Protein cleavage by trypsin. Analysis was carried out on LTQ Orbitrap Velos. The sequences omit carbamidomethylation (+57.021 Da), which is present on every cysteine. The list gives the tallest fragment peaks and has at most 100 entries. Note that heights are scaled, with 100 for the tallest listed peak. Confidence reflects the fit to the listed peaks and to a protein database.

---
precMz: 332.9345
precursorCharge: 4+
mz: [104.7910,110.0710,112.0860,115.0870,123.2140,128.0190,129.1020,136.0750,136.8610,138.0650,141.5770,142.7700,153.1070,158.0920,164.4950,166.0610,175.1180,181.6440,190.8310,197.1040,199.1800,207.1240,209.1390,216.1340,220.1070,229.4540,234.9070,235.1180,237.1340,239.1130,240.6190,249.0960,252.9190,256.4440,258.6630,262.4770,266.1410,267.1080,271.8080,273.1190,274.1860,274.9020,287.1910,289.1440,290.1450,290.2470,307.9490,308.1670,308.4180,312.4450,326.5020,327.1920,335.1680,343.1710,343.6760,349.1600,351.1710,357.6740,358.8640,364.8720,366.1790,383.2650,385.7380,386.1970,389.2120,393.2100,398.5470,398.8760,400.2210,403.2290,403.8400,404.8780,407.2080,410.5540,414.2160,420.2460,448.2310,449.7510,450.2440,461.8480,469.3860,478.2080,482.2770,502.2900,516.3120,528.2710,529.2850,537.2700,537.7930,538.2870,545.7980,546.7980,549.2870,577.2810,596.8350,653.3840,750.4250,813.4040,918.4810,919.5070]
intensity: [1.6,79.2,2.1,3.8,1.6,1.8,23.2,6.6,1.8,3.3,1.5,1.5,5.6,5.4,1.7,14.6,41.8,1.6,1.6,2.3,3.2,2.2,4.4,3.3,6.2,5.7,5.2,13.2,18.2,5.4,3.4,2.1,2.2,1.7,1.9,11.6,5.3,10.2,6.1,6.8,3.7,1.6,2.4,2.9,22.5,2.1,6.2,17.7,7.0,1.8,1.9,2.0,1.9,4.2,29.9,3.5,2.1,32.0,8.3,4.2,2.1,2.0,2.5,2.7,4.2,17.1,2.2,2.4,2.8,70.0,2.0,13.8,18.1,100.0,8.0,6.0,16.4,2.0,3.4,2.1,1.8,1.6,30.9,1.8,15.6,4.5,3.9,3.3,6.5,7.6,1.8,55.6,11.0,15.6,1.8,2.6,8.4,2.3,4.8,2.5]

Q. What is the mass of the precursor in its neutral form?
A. 1327.709 Da [(m/z − 1.00728) × 4].

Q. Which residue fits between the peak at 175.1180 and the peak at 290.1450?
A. The interval measures 115.0270 and matches aspartate (D), residue mass 115.0269.

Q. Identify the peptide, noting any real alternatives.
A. VHEGRPHILDR
Confidence: 99%
Runners-up: none

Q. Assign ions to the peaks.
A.
y(1)	175.1180
y(2)	290.1450
y(3)	403.2290
y(4)	516.3120
y(4)²⁺	258.6630
y(5)²⁺	327.1920
y(6)	750.4250
y(8)²⁺	482.2770
y(9)²⁺	546.7980
y(9)³⁺	364.8720
y(10)³⁺	410.5540
y(10)⁴⁺	308.1670
b(2)	237.1340
b(3)	366.1790
b(7)	813.4040
b(7)²⁺	407.2080
b(7)³⁺	271.8080
y(1)-NH3	158.0920
y(2)-NH3	273.1190
y(9)-H2O²⁺	537.7930
y(9)-NH3²⁺	538.2870
a(2)	209.1390
internal-PH-CO	207.1240
internal-PH	235.1180
internal-HE-CO	239.1130
internal-HE-H2O	249.0960
internal-HE	267.1080
internal-EGR	343.1710
Imm-H	110.0710
Imm-R-NH3	112.0860
y(10)⁴⁺ M+1	308.4180